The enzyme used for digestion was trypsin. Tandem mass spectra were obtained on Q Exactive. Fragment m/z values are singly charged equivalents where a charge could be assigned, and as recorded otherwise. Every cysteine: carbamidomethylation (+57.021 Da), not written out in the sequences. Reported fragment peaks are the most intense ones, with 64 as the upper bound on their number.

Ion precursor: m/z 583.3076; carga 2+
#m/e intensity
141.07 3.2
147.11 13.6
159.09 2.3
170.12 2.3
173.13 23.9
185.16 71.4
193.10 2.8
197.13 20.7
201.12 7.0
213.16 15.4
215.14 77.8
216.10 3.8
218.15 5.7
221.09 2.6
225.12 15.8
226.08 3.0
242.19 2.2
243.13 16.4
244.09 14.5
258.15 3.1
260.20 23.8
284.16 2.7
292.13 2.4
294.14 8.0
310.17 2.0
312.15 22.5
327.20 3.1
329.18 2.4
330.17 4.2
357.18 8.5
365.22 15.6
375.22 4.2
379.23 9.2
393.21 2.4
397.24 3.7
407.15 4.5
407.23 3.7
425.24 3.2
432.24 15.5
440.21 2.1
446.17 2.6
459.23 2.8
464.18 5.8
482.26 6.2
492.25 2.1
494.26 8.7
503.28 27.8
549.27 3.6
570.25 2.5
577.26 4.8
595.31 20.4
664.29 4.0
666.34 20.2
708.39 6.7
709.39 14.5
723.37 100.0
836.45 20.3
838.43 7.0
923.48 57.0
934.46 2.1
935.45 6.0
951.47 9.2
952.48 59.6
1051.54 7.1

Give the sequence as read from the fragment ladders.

Neutral mass 1164.601 Da (precursor m/z 583.3076, 2+).

Start at 19.018 (water plus a proton) and follow the y series from the C-terminus:
y1 147.11: +128.09 = K
y2 260.20: +113.09 = L/I
y3 375.22: +115.02 = D
y4 432.24: +57.02 = G
y5 503.28: +71.04 = A
y6 666.34: +163.06 = Y
y7 723.37: +57.03 = G
y8 836.45: +113.08 = L/I
y9 923.48: +87.03 = S
From the last y ion to the whole peptide (MH+): 242.13 = possibly E + L/I, or K + N (order not shown)

Here is the b series, read from the N-terminus and starting from a proton (1.007):
b2 243.13: +242.12 = possibly E + L/I, or K + N (order not shown)
b3 330.17: +87.04 = S

Putting the steps together: [242.12 Da]SLGYAGDLK. This is not a full sequence. Each L may be isoleucine.

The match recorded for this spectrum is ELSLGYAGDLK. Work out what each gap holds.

- EL: calculated 242.127, observed 242.12
Total: 1164.603 Da calculated, 1164.601 Da from the precursor.

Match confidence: 0.99
Assignments: {"y1": 147.11, "y2": 260.20, "y3": 375.22, "y4": 432.24, "y5": 503.28, "y6": 666.34, "y7": 723.37, "y8": 836.45, "y9": 923.48, "b2": 243.13, "b3": 330.17, "y2-H2O": 242.19, "b2-H2O": 225.12, "b3-H2O": 312.15, "b4-H2O": 425.24, "b5-H2O": 482.26, "a2": 215.14, "internal LS-CO": 173.13, "internal GY-CO": 193.10, "internal LS": 201.12, "internal GY": 221.09, "internal AGD": 244.09, "internal SLG": 258.15, "internal GYA": 292.13, "internal AGDL": 357.18, "internal YAGD": 407.15}